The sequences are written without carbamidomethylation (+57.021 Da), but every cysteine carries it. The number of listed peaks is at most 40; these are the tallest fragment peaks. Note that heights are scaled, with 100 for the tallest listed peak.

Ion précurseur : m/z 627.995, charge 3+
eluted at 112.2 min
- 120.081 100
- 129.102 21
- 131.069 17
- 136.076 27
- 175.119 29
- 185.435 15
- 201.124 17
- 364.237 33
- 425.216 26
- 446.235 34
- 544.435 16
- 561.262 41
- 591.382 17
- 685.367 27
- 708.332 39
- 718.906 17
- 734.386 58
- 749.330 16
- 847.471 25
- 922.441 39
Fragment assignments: 120.081 = imm. F, 734.386 = b(7), 561.262 = y(5), 922.441 = y(8), 708.332 = y(6), 446.235 = y(4), 364.237 = b(3), 175.119 = y(1), 847.471 = b(8)
Matches:
  IHLPSGEILDVFDAAER | 0.99
Modified residues: none; Elemental formula: C84H132N22O27; Calculated monoisotopic mass: 1880.9632 Da; Explained intensity: 65%; Backbone bonds with an ion: 8 of 16; Species: Homo sapiens; Neutral mass: 1880.963 Da; Termini: one end was not made by the enzyme; Order not shown by the fragments: I1-L3, P4-E7, D10-V11, A14-E16

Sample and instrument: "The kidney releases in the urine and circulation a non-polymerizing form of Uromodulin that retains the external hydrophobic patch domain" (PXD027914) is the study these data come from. The origin of the sample is Homo sapiens. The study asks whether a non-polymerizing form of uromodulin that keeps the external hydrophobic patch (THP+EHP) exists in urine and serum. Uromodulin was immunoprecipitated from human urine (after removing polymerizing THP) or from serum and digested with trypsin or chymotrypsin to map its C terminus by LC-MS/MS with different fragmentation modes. The sample: material: urine; method: Orbitrap Exploris 480, FAIMS 3 compensation voltages, 180 min gradient. Enzymatic digestion was performed using trypsin. Precursors were fragmented using HCD.